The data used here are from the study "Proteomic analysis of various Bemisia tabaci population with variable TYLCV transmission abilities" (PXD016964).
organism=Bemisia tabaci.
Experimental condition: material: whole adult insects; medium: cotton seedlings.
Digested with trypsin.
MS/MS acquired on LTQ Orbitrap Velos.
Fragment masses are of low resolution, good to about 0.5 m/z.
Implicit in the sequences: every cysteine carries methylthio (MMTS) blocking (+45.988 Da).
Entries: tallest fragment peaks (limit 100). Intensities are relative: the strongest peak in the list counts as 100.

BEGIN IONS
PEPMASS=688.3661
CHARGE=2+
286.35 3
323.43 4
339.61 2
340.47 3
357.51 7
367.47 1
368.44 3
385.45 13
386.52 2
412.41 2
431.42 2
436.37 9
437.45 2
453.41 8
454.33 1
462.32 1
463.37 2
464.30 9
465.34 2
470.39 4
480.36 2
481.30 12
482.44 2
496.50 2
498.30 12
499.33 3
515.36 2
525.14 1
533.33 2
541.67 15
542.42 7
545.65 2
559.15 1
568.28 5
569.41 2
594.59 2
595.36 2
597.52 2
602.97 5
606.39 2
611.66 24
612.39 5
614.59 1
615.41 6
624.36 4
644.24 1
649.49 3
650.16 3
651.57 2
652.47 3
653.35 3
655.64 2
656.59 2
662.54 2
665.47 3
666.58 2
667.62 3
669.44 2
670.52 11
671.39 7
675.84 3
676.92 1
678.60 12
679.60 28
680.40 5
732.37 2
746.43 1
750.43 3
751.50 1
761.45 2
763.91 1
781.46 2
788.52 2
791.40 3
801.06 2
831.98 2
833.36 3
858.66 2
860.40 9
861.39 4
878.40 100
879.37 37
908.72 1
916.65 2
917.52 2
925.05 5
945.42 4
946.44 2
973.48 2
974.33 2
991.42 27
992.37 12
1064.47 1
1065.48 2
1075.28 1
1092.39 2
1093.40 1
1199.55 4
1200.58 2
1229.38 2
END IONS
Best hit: GNNVIPNVHFHK
Confidence: 99%
Modified residues: none | From protein: 60S ribosomal protein L13 (BEMITA_LOCUS9906, A0A9P0F7L6) | Protein's organism: Bemisia tabaci | Residues the ladder does not order: G1-N2, N3-V4, N7-V8, F10-K12
Labelled peaks:
y4 568.28
y6 781.46
y7 878.40
y8 991.42
y10++ 602.97
b4 385.45
b5 498.30
b6 595.36
b9 945.42
y7-H2O 860.40
b5-NH3 481.30
b8-NH3 791.40
b9-H2O++ 464.30
a5 470.39
a9 917.52
precursor-H2O++ 679.60
b4 isotope 386.52
b5-NH3 isotope 482.44
b5 isotope 499.33
y4 isotope 569.41
y7 isotope 879.37
b9 isotope 946.44
y8 isotope 992.37